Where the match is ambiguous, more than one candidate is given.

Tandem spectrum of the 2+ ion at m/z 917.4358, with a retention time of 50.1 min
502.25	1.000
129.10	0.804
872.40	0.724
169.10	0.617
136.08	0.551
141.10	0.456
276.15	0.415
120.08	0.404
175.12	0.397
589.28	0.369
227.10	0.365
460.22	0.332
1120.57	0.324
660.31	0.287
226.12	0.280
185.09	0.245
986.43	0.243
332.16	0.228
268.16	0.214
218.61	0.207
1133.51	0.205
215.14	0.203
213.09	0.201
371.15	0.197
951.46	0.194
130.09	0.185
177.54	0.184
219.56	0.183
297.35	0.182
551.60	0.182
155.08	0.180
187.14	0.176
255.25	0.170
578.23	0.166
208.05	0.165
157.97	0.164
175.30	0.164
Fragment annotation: 120.08: Imm-F, 129.10: y1-H2O, 130.09: y1-NH3, 136.08: Imm-Y, 268.16: int. GLP, 276.15: y2, 332.16: int. PAY, 460.22: int. PAYQ, 502.25: y4, 589.28: y5, 660.31: y6, 872.40: y8, 986.43: y9, 1133.51: y10
Candidate: AGLPAYQFNPDASPEEK
Chance of being right: 90%
Formula: C82H120N20O28
Calculated monoisotopic mass: 1832.8581 Da
Error: -0.6 ppm
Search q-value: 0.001
Residues whose order the peaks leave open: A1-Q7, P10-D11, P14-E15, E16-K17

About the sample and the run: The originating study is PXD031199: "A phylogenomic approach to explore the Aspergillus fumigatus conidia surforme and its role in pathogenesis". Sample conditions: material: conidial surface peptides (trypsin shaving); medium: potato dextrose agar. The peptides result from digestion with trypsin. Mass spectrometer used: Q Exactive HF.